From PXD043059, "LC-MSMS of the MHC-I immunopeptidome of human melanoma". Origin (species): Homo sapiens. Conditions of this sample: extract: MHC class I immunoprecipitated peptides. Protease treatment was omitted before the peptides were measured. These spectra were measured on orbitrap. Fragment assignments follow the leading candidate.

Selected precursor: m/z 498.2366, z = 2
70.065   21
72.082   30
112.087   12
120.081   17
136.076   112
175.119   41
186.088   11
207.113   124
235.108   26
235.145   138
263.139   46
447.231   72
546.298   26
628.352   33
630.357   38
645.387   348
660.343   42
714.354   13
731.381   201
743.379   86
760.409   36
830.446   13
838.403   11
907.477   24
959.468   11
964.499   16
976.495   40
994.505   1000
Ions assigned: {"743.379": "y7-H2O", "175.119": "y1", "630.357": "y6", "70.065": "P immonium", "112.087": "R-NH3 immonium"}
Suggested sequence: M(ox)SMPIASSR
Certainty: 50%
Runners-up: MSM(ox)PIASSR, probability 35%
The peaks do not settle the modification site.
Organism: Homo sapiens; Observed mass: 994.459 Da
Apparently also in the isolation window: YVANVGTNR (2+, m/z 497.26): b2 263.139, y4 447.231, y5 546.298, y6 660.343, y7 731.381, y8 830.446